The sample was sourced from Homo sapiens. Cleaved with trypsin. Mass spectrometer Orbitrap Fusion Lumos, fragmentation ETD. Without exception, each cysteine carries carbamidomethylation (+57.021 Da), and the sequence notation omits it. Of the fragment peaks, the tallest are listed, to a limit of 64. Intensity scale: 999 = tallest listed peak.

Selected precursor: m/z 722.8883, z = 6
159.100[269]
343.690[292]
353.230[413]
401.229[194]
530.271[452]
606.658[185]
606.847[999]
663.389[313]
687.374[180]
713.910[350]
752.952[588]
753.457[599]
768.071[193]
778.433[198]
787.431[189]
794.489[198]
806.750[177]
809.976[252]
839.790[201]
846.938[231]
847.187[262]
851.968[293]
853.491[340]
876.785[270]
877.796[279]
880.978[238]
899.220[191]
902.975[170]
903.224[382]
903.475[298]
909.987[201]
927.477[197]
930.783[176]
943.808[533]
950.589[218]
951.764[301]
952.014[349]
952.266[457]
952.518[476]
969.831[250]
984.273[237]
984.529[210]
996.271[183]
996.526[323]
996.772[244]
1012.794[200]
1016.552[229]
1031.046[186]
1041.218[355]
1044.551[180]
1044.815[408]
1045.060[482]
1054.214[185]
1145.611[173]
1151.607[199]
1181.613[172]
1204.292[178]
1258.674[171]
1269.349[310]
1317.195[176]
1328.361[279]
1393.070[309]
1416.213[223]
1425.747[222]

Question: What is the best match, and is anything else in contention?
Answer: VVHIIQSREPSLKNSNPDEIEIDFETLKPSTLRELER (prob. 99%)

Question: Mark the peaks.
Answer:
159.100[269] z1
343.690[292] z5^2+
353.230[413] c3
401.229[194] z3
530.271[452] z4
606.658[185] z15^3+
606.847[999] z10^2+
663.389[313] z11^2+
687.374[180] z17^3+
713.910[350] z12^2+
752.952[588] c13^2+
753.457[599] c13^2+ iso1
768.071[193] z19^3+
778.433[198] z13^2+
787.431[189] none
794.489[198] c7
806.750[177] none
809.976[252] c14^2+
839.790[201] none
846.938[231] none
847.187[262] none
851.968[293] z14^2+
853.491[340] c15^2+
876.785[270] z22^3+
877.796[279] c23^3+
880.978[238] none
899.220[191] none
902.975[170] none
903.224[382] none
903.475[298] none
909.987[201] none
927.477[197] none
930.783[176] none
943.808[533] z24^3+
950.589[218] c8
951.764[301] none
952.014[349] none
952.266[457] none
952.518[476] none
969.831[250] c25^3+
984.273[237] none
984.529[210] none
996.271[183] none
996.526[323] none
996.772[244] none
1012.794[200] none
1016.552[229] c18^2+
1031.046[186] none
1041.218[355] c27^3+
1044.551[180] none
1044.815[408] none
1045.060[482] none
1054.214[185] none
1145.611[173] none
1151.607[199] z19^2+
1181.613[172] none
1204.292[178] none
1258.674[171] c22^2+
1269.349[310] none
1317.195[176] none
1328.361[279] none
1393.070[309] none
1416.213[223] none
1425.747[222] none

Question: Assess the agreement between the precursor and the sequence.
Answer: Calc. m/z 722.8866, error +2.3 ppm.

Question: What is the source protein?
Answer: Bromodomain-containing protein 4 (BRD4, O60885), residues 633 to 669.

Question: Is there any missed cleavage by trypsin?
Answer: 3 left uncut: after R8, K13 and R33.